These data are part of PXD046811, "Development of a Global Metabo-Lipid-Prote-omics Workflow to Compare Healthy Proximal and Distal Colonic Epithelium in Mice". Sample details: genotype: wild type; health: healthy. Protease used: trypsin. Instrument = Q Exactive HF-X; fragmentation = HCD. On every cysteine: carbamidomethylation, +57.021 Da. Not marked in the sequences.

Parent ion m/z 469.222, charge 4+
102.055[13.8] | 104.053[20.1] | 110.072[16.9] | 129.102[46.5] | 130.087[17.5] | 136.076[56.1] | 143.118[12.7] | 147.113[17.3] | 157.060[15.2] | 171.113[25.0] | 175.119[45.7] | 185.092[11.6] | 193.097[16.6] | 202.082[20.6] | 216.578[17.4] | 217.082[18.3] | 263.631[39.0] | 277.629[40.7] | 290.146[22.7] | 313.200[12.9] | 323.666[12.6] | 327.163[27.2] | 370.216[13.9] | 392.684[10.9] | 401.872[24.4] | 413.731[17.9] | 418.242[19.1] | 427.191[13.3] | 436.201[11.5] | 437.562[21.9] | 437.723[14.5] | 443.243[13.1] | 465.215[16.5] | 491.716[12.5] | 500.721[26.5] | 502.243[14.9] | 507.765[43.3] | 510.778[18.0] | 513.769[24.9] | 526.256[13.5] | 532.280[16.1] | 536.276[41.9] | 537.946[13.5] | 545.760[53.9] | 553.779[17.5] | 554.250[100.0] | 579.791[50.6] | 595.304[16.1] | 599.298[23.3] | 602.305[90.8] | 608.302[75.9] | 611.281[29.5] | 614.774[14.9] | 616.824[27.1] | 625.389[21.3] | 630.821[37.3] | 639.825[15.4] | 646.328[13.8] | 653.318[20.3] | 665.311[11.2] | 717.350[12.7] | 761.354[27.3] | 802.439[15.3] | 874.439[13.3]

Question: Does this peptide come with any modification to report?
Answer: No, there is none to report.

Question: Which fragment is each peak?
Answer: y1+ +R at 175.119, y2+ +D at 290.146, y3+ +K at 418.242, y4+ +N at 532.280, y5+ +N at 646.328, y5++ at 323.666, y6+ +D at 761.354, y7+ +I at 874.439, y7++ at 437.723, y8++ +E at 502.243, y9++ +S at 545.760, y10++ +M at 611.281, b4+ at 554.250, b4++ at 277.629, b5+ +V at 653.318, b5++ at 327.163, b6++ +M at 392.684, b7++ +S at 436.201, b8++ +E at 500.721, b10++ +ID at 614.774, b7-H2O++ at 427.191, b8-H2O++ at 491.716, a4+ at 526.256, imm. E at 102.055, imm. M at 104.053, imm. H at 110.072

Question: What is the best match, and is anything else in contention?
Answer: MREHVMSEIDNNKDR (0.99)